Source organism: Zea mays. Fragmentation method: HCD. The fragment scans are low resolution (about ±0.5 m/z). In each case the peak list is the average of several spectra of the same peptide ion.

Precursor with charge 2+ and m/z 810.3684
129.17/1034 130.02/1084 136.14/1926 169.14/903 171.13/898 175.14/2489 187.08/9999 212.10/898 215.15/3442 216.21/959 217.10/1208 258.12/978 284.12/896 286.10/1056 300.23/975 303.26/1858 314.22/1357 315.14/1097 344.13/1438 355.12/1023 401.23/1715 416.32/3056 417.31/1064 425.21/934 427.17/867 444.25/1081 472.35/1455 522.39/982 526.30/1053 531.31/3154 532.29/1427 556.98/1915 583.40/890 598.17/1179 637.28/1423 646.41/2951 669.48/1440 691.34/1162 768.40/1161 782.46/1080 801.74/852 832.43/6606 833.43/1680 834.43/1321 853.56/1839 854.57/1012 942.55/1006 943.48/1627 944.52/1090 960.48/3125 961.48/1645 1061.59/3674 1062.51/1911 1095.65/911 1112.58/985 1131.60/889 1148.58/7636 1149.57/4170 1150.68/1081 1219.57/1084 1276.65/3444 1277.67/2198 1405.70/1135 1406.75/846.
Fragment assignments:
175.14,y1
303.26,y2
416.32,y3
531.31,y4
646.41,y5
832.43,y6
960.48,y7
1061.59,y8
1148.58,y9
1219.57,y10
1276.65,y11
1405.70,y12
215.15,b2
344.13,b3
401.23,b4
472.35,b5
943.48,y7-NH3
1131.60,y9-NH3
187.08,a2
444.25,a5
417.31,y3 iso1
532.29,y4 iso1
833.43,y6 iso1
944.52,y7-NH3 iso1
961.48,y7 iso1
1062.51,y8 iso1
1149.57,y9 iso1
1277.67,y11 iso1
1406.75,y12 iso1
Rank 1: DVEGASTQWDDIQR
Chance of being right: 99%
Chemical formula: C67H102N20O27; Monoisotopic mass: 1618.7223 Da; Share of listed intensity explained: 66%; Backbone bonds with an ion: 12 of 13